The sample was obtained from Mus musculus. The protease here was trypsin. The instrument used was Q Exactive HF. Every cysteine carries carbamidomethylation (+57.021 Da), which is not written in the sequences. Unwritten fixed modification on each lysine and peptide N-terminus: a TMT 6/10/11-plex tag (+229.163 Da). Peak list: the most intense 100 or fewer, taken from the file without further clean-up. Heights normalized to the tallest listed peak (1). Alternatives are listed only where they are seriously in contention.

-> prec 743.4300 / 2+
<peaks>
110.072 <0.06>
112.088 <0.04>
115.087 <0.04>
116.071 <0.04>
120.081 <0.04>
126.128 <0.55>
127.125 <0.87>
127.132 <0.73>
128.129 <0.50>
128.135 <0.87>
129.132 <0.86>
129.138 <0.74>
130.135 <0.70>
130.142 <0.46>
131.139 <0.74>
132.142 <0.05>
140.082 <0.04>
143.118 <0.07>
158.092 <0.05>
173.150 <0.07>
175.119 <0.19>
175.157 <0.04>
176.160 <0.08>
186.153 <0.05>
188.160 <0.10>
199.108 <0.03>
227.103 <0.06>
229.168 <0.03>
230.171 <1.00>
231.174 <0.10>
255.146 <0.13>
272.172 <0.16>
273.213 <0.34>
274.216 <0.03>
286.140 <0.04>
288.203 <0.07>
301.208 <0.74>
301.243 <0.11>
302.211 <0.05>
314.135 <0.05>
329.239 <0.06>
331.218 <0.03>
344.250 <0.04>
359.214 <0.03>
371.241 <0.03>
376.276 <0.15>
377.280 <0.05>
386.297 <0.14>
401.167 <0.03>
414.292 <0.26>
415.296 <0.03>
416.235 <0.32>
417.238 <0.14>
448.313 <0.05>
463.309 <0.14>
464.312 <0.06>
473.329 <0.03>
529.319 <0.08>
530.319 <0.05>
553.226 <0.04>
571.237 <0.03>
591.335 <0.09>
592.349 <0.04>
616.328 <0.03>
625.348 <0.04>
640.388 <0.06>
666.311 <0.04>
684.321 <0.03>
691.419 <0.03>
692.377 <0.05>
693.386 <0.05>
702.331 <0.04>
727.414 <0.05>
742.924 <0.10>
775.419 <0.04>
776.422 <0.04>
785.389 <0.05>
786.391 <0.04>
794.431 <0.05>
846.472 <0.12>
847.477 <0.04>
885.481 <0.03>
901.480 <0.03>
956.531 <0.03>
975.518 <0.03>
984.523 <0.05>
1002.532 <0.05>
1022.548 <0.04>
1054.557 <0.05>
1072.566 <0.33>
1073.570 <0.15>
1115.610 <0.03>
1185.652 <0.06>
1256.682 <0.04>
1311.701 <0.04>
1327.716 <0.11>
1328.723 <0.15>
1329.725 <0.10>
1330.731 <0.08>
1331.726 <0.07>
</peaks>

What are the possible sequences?
* AIPESSSTLVPR - confident

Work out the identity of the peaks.
175.12 [y1] | 272.17 [y2] | 371.24 [y3] | 846.47 [y8] | 975.52 [y9] | 1072.57 [y10] | 1185.65 [y11] | 301.21 [b1] | 414.29 [b2] | 640.39 [b4] | 727.41 [b5] | 901.48 [b7] | 1002.53 [b8] | 1115.61 [b9] | 158.09 [y1-17] | 255.15 [y2-17] | 1054.56 [y10-18] | 984.52 [b8-18] | 273.21 [a1] | 386.30 [a2] | 199.11 [PE-28 internal] | 227.10 [PE internal] | 314.14 [PES internal] | 401.17 [PESS internal] | 112.09 [imm R-17] | 230.17 [intact tag] | 126.13 [reporter ion] | 127.13 [reporter ion] | 127.13 [reporter ion] | 128.13 [reporter ion] | 128.14 [reporter ion] | 129.13 [reporter ion] | 129.14 [reporter ion] | 130.14 [reporter ion] | 130.14 [reporter ion] | 131.14 [reporter ion] | 132.14 [reporter ion iso1] | 231.17 [intact tag iso1] | 274.22 [a1 iso1] | 302.21 [b1 iso1] | 415.30 [b2 iso1] | 847.48 [y8 iso1] | 1073.57 [y10 iso1]

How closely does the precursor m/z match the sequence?
That is an error of +3.6 ppm, since the calculated m/z is 743.4274.